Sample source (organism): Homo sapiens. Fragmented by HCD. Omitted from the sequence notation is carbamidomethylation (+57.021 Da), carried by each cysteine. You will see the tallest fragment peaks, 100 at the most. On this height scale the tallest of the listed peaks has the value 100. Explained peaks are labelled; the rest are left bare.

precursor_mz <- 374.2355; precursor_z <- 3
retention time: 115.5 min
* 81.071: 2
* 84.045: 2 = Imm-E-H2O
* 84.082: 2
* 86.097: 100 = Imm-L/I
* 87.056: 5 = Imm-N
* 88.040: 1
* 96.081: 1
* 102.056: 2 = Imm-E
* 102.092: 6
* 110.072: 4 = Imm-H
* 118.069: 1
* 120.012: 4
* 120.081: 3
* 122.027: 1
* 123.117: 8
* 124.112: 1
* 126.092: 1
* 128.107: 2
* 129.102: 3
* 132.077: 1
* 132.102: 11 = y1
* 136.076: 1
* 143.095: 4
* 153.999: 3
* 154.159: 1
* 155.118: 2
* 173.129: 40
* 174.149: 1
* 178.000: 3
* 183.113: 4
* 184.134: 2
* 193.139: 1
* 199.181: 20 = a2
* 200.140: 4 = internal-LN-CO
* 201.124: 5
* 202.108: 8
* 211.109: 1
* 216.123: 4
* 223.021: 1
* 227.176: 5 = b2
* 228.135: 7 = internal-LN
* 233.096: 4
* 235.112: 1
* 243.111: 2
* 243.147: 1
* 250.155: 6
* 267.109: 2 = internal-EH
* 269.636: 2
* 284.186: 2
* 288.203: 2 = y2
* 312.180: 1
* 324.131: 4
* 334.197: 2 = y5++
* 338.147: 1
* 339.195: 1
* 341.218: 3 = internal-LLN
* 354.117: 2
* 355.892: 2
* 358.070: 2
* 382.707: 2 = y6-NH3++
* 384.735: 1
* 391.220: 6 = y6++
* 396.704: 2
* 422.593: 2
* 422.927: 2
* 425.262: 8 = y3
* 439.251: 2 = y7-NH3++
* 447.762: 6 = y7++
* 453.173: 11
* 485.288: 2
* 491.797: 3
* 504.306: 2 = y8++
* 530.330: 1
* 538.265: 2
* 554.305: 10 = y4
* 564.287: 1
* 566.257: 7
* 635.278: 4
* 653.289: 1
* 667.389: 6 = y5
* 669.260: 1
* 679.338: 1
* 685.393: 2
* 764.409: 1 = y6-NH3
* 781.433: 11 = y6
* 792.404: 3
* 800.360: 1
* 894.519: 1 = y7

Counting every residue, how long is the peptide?
Number of residues: 9.

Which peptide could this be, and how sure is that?
ILLNIEHRI
P(correct): 99%
Could also be: none found